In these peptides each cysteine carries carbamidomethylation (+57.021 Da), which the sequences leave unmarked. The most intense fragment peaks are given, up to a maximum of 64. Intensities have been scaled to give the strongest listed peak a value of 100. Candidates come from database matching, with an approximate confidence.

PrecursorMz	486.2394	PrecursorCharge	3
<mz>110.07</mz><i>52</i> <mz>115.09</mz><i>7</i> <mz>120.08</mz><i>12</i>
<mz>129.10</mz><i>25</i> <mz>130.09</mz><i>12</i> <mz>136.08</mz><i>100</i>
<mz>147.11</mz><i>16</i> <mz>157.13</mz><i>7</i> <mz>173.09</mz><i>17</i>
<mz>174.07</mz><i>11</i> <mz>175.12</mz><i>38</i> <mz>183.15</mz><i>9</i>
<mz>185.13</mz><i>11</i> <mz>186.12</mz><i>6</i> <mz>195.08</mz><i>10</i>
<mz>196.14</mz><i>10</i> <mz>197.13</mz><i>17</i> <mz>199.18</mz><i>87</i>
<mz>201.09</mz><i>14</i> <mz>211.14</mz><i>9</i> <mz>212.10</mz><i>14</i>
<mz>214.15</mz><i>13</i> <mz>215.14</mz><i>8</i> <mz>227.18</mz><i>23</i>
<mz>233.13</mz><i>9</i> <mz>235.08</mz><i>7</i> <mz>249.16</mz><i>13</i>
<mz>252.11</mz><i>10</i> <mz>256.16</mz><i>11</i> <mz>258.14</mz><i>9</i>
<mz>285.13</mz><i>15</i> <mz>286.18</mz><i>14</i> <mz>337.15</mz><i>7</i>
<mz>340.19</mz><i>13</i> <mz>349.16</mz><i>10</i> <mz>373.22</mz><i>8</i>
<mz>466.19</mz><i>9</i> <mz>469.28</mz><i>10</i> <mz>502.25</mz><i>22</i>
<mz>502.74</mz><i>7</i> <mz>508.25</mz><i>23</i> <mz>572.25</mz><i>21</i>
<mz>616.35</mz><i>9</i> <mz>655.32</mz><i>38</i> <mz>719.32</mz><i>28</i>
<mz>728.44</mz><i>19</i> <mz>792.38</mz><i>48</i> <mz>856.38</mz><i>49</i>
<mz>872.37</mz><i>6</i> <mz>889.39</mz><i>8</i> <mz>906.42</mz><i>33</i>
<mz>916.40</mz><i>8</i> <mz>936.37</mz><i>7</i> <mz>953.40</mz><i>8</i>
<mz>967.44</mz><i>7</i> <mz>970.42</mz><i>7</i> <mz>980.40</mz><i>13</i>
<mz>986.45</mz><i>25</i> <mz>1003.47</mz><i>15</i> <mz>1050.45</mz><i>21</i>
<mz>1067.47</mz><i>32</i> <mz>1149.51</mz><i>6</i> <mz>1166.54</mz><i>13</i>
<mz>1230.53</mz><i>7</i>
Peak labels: 110.07 immonium H; 120.08 immonium F; 136.08 immonium Y; 175.12 y1; 199.18 a2; 212.10 int PN; 227.18 b2; 252.11 int NH; 285.13 int HF; 349.16 int PNH; 469.28 b4-H2O; 508.25 y4-CH4SO; 572.25 y4; 655.32 y5-CH4SO; 719.32 y5; 792.38 y6-CH4SO; 856.38 y6; 906.42 y7-CH4SO; 953.40 y7-NH3; 970.42 y7; 1003.47 y8-CH4SO; 1050.45 y8-NH3; 1067.47 y8; 1166.54 y9-CH4SO; 1230.53 y9
Top hit: LLYPNHFYM[Oxidation]SR, almost certain
Monoisotopic mass: 1455.6969 Da; Precursor error: -0.4 ppm; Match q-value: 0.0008; Measured neutral mass: 1455.696 Da

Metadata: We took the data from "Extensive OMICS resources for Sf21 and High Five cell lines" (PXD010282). Species in the dataset: Spodoptera frugiperda and Trichoplusia ni. Sample details: strain: Sf21; material: cells; extract: tryptic peptides, high pH reversed-phase prefractionated; method: MaxQuant Andromeda peak list, HCD FTMS. The protease here was trypsin. Where isotope peaks gave a fragment's charge, it was converted to its singly charged m/z.